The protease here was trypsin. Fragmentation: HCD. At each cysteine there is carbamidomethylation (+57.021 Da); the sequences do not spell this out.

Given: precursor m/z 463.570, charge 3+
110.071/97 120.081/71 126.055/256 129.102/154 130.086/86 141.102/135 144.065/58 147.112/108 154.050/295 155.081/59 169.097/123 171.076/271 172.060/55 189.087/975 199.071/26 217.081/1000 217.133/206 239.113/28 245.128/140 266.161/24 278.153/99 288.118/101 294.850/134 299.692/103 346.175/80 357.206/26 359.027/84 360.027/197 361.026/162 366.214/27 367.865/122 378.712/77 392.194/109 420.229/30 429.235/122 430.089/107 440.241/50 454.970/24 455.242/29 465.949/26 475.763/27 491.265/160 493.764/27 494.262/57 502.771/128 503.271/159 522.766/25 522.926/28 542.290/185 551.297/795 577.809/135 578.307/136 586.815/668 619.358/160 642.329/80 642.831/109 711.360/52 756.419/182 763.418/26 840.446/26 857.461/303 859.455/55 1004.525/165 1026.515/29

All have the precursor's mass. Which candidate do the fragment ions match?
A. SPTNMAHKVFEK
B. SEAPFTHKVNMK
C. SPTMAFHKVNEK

B fits best. b and y ions matched: 1 for A, 15 for B and 1 for C.

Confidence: 99%
Peaks accounted for: imm(H) at 110.071, imm(F) at 120.081, y1-H2O at 129.102, y1-NH3 at 130.086, int AP-CO at 141.102, y1 at 147.112, int AP at 169.097, a2 at 189.087, b2-H2O at 199.071, b2 at 217.081, int PF-CO at 217.133, int TH at 239.113, int PF at 245.128, int HK at 266.161, y2 at 278.153, b3 at 288.118, int PFT at 346.175, y9^3 at 367.865, y6^2 at 378.712, y3 at 392.194, y7-H2O^2 at 420.229, y7^2 at 429.235, y4 at 491.265, y8-H2O^2 at 493.764, y8-NH3^2 at 494.262, y8^2 at 502.771, y8^2 isotope at 503.271, y9-H2O^2 at 542.290, y9^2 at 551.297, y10-H2O^2 at 577.809, y10-NH3^2 at 578.307, y10^2 at 586.815, y5 at 619.358, y11-H2O^2 at 642.329, y11-H2O^2 isotope at 642.831, y6 at 756.419, y7-NH3 at 840.446, y7 at 857.461, y8 at 1004.525